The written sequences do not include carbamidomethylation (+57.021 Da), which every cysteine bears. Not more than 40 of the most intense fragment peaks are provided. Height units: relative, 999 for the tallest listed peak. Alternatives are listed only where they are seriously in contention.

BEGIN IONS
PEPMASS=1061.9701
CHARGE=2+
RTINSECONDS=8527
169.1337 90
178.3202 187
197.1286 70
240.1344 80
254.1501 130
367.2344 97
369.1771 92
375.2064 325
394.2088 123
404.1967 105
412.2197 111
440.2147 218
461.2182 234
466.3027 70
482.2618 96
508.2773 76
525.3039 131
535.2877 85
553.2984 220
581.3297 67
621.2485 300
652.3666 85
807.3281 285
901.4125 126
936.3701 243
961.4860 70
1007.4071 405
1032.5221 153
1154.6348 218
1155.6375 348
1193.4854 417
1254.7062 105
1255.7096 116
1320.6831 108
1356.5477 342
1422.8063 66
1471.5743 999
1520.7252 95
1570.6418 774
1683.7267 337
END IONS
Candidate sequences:
- ADGPVLVDYWAEWCGPCK: 0.99
Chemical formula: C96H135N23O28S2; Cleavages seen: 11 of 17; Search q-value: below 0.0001; Neutral mass: 2121.926 Da; Residues the ladder does not order: A1-V5, P16-K18
Marked peaks:
m/z 404.20: y3
m/z 461.22: y4
m/z 621.25: y5
m/z 807.33: y6
m/z 936.37: y7
m/z 1007.41: y8
m/z 1193.49: y9
m/z 1356.55: y10
m/z 1471.57: y11
m/z 1570.64: y12
m/z 1683.73: y13
m/z 440.21: b5
m/z 553.30: b6
m/z 652.37: b7
m/z 535.29: b6-18
m/z 412.22: a5
m/z 525.30: a6
m/z 169.13: int(PV-28)
m/z 197.13: int(PV)
m/z 254.15: int(GPV)
m/z 367.23: int(GPVL)
m/z 369.18: int(DGPV)
Probably co-isolated: VVSEITESNGSSSMASVCGASLALMDAGVPMK (3+), giving y3 375.21, y9 961.49, y10 1032.52, y15 1520.73

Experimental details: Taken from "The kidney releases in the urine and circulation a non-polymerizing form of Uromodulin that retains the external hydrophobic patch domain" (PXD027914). The sample: organism: Homo sapiens; method: Orbitrap Fusion Lumos, trypsin digest, EThcD. Protease for the digest: trypsin. Acquired with HCD fragmentation.